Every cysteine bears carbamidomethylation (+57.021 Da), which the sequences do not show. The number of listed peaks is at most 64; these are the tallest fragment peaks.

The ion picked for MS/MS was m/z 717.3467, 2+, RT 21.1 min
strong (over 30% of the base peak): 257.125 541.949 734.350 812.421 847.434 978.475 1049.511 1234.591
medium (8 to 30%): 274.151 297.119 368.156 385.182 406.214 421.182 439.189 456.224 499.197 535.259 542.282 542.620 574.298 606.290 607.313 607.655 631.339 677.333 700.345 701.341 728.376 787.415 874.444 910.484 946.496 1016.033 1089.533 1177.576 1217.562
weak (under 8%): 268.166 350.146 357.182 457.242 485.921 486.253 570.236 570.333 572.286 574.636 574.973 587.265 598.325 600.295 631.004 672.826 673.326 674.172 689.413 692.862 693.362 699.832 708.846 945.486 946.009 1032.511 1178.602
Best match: AQGQAMLGAAEGMAK
Probability correct: 99%
Alternatives: none close
Modified residues: none | Calculated mass: 1432.6803 Da | Precursor error: -1.0 ppm | Intensity explained: 53% | Cleavages seen: 10 of 14 | Taxon: Myxococcus xanthus | Precursor neutral mass: 1432.679 Da
Annotated peaks: 734.350 y8 | 1234.591 y13 | 847.434 y9 | 978.475 y10 | 1049.511 y11 | 257.125 b3 | 368.156 b4-NH3 | 606.290 y6 | 406.214 y4 | 456.224 b5 | 700.345 b7 | 385.182 b4 | 677.333 y7 | 1177.576 y12 | 535.259 y5 | 1217.562 y13-NH3 | 439.189 b5-NH3 | 587.265 b6 | 673.326 y14-NH3^2 | 672.826 y14-H2O^2 | 708.846 precursor-NH3^2 | 570.236 b6-NH3

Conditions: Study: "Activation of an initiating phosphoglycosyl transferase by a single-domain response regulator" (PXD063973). Sampled organism(s): Myxococcus xanthus DK 1622. Recorded for this sample: strain: DK1622 background; material: cells. Proteolytic enzyme: trypsin. Fragmentation was carried out by HCD, with Orbitrap Exploris 480 as the instrument.